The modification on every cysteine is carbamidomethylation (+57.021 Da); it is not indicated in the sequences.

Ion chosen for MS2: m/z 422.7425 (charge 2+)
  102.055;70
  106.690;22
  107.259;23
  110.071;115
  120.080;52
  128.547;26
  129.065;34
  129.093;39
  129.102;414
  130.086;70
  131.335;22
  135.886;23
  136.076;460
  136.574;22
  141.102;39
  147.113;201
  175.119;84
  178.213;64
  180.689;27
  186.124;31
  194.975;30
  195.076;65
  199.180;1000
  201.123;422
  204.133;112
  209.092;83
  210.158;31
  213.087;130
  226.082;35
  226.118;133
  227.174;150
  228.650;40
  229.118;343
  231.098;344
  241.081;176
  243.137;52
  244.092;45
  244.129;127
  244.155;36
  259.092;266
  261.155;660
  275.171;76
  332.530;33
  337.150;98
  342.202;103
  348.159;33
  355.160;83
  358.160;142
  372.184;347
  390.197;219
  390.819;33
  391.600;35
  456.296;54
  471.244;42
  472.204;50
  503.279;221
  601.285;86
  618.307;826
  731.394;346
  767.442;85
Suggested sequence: LLDIENK [possible]; else ILDLENK [possible]
Leucine and isoleucine cannot be told apart here.
Measured neutral mass: 843.470 Da
Annotated peaks for the first candidate: immonium E (102.055), y1-H2O (129.102), y1-NH3 (130.086), y1 (147.113), a2 (199.180), internal LD-CO (201.123), internal EN-H2O (226.082), b2 (227.174), internal LD (229.118), y4-H2O++ (243.137), internal EN (244.092), y2-NH3 (244.129), y2 (261.155), b3 (342.202), internal DIE (358.160), y3-H2O (372.184), y3 (390.197), internal LDIE (471.244), internal DIEN (472.204), y4 (503.279), y5-NH3 (601.285), y5 (618.307), y6 (731.394)

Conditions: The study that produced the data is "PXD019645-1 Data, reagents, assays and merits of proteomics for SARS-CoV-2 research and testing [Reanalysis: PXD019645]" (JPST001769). The peptides result from digestion with trypsin. The experiment used Orbitrap Fusion Lumos as its mass spectrometer.